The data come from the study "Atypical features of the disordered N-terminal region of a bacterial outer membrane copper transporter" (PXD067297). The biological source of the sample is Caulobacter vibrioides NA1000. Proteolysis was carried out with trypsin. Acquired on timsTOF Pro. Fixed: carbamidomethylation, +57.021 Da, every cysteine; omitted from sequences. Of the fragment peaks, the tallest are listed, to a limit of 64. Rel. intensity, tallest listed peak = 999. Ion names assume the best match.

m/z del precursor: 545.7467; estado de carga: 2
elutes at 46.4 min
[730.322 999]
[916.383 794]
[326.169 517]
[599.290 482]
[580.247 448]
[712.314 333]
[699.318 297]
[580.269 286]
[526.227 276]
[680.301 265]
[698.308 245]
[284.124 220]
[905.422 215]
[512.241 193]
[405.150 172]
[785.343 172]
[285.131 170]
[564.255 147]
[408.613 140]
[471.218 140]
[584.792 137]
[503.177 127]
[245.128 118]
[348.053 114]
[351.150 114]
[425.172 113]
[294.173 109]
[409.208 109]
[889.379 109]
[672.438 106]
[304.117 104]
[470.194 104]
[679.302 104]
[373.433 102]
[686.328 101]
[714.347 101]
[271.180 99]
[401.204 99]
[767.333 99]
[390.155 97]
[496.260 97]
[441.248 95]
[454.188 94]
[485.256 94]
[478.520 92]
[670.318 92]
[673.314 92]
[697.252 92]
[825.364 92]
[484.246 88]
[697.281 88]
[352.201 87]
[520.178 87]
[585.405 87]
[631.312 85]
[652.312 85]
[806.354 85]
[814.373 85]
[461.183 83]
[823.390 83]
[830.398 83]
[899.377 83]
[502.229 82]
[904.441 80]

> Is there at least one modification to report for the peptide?
None to report.

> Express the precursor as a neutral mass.
1089.479 Da, where the mass equals 2 times (m/z − 1.00728).

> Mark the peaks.
284.124 [b3], 512.241 [b5], 670.318 [a6], 680.301 [b6-H2O], 698.308 [b6], 767.333 [b7-H2O], 785.343 [b7], 904.441 [y8], 916.383 [b8]

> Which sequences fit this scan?
GEPLDWSMVG
Est. probability: 99%
Could also be: none close